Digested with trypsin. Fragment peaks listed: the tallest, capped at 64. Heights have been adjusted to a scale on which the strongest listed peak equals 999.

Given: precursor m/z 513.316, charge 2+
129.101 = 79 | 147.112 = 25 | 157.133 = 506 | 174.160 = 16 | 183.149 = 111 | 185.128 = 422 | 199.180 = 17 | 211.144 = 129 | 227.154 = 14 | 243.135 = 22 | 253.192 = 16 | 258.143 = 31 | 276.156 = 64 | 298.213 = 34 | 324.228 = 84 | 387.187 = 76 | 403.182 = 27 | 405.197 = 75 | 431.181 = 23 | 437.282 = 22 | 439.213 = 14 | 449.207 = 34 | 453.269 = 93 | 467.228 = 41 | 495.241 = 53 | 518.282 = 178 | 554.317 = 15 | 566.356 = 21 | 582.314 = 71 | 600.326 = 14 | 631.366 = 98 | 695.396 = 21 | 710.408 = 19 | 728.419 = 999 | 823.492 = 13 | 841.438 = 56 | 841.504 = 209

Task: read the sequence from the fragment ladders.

The neutral mass calculated from the precursor m/z 513.316 and charge 2+ is 1024.617 Da.

The y-ion series, read from the C-terminus, with a start of 19.018 (water plus a proton):
y1 147.112: +128.094 = K
y2 276.156: +129.044 = E
y3 405.197: +129.041 = E
y4 518.282: +113.085 = L/I
y5 631.366: +113.084 = L/I
y6 728.419: +97.053 = P
y7 841.504: +113.085 = L/I
Between the last y ion and the whole peptide (MH+): 184.12 = a gap that may be A + L/I (this step gives no order)

b series from the N-terminal end, starting value H+ (1.007):
b2 185.128: +184.121 = a gap that may be A + L/I (this step gives no order)
b3 298.213: +113.085 = L/I

Combined: <gap 184.121>LPLLEEK. These steps give only the mass of each gap. L stands for leucine or isoleucine, which have the same mass.

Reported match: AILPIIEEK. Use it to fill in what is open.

Gap 184.121 -> AI (184.121)
Total: 1024.617 Da calculated, 1024.617 Da from the precursor.

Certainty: 99%
Ion assignments: y6 = 728.419, a2 = 157.133, b2 = 185.128, y7 = 841.504, y4 = 518.282, internal LP = 211.144, internal LP-CO = 183.149, y5 = 631.366, internal PIIE = 453.269, internal ILP = 324.228, y1-H2O = 129.101, y3-H2O = 387.187, y3 = 405.197, internal PIIEE = 582.314, y2 = 276.156, b3 = 298.213, y2-H2O = 258.143, y1 = 147.112, internal IE = 243.135, y6-H2O = 710.408, y7-H2O = 823.492